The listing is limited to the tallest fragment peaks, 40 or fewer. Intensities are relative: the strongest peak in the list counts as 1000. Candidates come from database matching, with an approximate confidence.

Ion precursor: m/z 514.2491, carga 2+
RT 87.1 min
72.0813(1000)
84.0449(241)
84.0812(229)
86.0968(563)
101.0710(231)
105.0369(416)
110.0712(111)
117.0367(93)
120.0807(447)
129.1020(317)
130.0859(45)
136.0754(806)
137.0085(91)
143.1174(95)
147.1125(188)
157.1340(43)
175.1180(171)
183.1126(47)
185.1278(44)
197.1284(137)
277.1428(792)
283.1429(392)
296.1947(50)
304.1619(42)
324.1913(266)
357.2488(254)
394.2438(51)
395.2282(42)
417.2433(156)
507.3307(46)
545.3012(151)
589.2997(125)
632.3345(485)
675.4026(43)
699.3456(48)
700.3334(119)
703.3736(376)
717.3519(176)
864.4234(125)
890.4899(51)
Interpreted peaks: y1 147.1125; y3 357.2488; y5 589.2997; y6 717.3519; y7 864.4234; y1-H2O 129.1020; y1-NH3 130.0859; y6-H2O 699.3456; y6-NH3 700.3334; a2 283.1429; immonium E-H2O 84.0449; immonium K-NH3 84.0812; immonium L/I 86.0968; immonium Q 101.0710; immonium F 120.0807; immonium Y 136.0754
Likeliest peptide: YFQCEPLK
Estimated confidence: 95%
Not ruled out: -
Modified residues: none; Molecular formula: C48H70N10O13S; Theoretical neutral mass: 1026.4845 Da; Share of listed intensity explained: 47%; Residues the ladder does not order: C4-E5, P6-L7

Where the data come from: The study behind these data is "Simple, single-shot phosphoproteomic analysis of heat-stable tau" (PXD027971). The study's record names Macaca mulatta and Rattus norvegicus. Protein digestion was performed with trypsin. The measurements were made on Q Exactive.